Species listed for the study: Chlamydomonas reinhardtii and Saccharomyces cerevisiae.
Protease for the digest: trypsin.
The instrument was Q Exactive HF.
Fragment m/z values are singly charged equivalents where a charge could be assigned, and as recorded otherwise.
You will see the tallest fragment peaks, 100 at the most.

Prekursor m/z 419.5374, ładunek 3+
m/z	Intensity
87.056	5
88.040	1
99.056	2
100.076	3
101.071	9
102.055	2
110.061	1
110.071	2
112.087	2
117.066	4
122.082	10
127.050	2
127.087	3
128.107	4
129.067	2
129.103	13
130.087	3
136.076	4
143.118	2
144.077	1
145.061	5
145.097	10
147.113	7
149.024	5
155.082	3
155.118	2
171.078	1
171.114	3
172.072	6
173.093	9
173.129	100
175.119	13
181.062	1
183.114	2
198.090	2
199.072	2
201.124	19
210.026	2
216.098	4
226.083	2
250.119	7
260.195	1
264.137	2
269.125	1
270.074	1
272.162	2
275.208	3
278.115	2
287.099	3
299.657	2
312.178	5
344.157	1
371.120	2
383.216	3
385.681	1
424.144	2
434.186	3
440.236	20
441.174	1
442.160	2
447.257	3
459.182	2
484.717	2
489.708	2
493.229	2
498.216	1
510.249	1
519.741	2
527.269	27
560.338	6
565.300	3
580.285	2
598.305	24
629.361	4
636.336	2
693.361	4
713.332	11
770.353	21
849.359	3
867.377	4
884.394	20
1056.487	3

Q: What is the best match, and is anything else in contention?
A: TVATNGDASGAHR (high, 99%)

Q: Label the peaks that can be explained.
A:
- 87.056: imm(N)
- 88.040: imm(D)
- 101.071: internal-GA-CO
- 110.071: imm(H)
- 112.087: imm(R-NH3)
- 117.066: internal-SG-CO
- 127.050: internal-SG-H2O
- 129.067: internal-GA
- 143.118: internal-VA-CO
- 144.077: internal-NG-CO
- 145.061: internal-SG
- 145.097: internal-AT-CO
- 155.082: internal-AT-H2O
- 171.114: internal-VA
- 172.072: internal-NG
- 173.093: internal-AT
- 173.129: a2
- 175.119: y1
- 183.114: b2-H2O
- 201.124: b2
- 216.098: internal-TN
- 264.137: y5++
- 272.162: b3
- 287.099: internal-NGD
- 299.657: y6++
- 312.178: y2
- 344.157: internal-ATNG
- 383.216: y3
- 385.681: y8++
- 434.186: y9-NH3++
- 440.236: y4
- 484.717: y10-NH3++
- 493.229: y10++
- 510.249: y5-NH3
- 519.741: y11-H2O++
- 527.269: y5
- 598.305: y6
- 713.332: y7
- 770.353: y8
- 867.377: y9-NH3
- 884.394: y9
- 1056.487: y11

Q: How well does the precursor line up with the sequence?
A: That is an error of -0.1 ppm, since the calculated m/z is 419.5375.

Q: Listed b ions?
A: b2 and b3.

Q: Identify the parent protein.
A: Guanine nucleotide exchange factor SRM1 (SRM1, P21827, Saccharomyces cerevisiae), residues 5 to 17.